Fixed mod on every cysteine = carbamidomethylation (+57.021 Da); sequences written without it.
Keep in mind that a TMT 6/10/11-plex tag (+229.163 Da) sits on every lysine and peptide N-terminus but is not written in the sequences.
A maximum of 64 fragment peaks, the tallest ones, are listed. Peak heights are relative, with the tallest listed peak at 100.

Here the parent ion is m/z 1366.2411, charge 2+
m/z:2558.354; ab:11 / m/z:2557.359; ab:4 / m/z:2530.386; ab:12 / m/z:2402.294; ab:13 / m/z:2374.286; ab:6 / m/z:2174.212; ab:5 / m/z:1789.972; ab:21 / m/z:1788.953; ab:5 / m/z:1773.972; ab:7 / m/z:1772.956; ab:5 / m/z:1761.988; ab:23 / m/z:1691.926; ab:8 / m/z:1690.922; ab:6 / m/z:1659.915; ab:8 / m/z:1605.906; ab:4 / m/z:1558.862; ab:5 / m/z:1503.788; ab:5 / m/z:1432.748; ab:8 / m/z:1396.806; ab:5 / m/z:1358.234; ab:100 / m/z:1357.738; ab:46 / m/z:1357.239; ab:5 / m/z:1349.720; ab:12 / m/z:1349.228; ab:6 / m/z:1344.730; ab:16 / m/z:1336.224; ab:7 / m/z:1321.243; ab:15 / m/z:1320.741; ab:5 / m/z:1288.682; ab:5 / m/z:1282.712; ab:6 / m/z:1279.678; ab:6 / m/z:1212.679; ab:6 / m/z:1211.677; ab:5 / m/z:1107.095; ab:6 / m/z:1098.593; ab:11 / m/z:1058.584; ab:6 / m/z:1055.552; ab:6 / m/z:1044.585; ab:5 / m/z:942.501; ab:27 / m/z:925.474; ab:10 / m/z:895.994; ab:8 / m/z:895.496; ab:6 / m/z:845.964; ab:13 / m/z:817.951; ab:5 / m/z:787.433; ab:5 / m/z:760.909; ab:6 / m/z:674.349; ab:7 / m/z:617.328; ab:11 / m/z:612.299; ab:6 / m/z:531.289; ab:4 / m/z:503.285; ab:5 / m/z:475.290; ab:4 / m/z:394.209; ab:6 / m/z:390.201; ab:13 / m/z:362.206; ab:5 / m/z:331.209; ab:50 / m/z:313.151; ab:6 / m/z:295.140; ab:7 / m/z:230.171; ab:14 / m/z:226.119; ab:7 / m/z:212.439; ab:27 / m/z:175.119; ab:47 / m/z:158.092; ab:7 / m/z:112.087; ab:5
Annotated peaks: {"y(1) +R": 175.119, "y(3) +GV": 331.209, "y(5) +AE": 531.289, "y(10)": 942.501, "y(12) +GV": 1098.593, "y(13) +L": 1211.677, "y(14) +A": 1282.712, "y(16) +YL": 1558.862, "y(17) +T": 1659.915, "y(18) +E": 1788.953, "b(1) +C": 390.201, "b(2) +L": 503.285, "b(3) +N": 617.328, "b(4) +G": 674.349, "b(5) +L": 787.433, "b(13)": 1690.922, "b(13)(2+)": 845.964, "b(14) +V": 1789.972, "b(14)(2+)": 895.496, "b(23)": 2557.359, "y(1)-17": 158.092, "y(10)-17": 925.474, "b(7)-17": 1055.552, "b(10)-17": 1432.748, "b(11)-17": 1503.788, "b(14)-17": 1772.956, "a(1)": 362.206, "a(2)": 475.290, "a(14)": 1761.988, "p-18(2+)": 1357.239, "p-17(2+)": 1357.738, "internal-PGA": 226.119, "internal-PGAS": 313.151, "R-17 immonium": 112.087, "intact tag": 230.171, "b(14)(2+) isotope": 895.994, "y(13) isotope": 1212.679, "p-17(2+) isotope": 1358.234, "b(13) isotope": 1691.926, "b(14)-17 isotope": 1773.972, "b(23) isotope": 2558.354}
Peptide candidates:
  CLNGLRETYLALGVPGASVAEGVR, secure
PTMs: only the fixed ones | Error: -0.5 ppm | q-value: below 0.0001 | Measured neutral mass: 2730.468 Da | Residues the ladder does not order: Y9-L10, P15-V19, A20-E21, G22-V23

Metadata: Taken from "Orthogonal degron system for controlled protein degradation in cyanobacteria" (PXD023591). The sample comes from Synechococcus elongatus PCC 7942 = FACHB-805. Conditions of this sample: strain: PCC 7942; method: TMT labelling, nanoLC-MS/MS Q Exactive HF-X, HCD DDA; mixed conditions: uninduced, 2 h induced, 4 h induced degron system (3 replicates each). Digest: trypsin.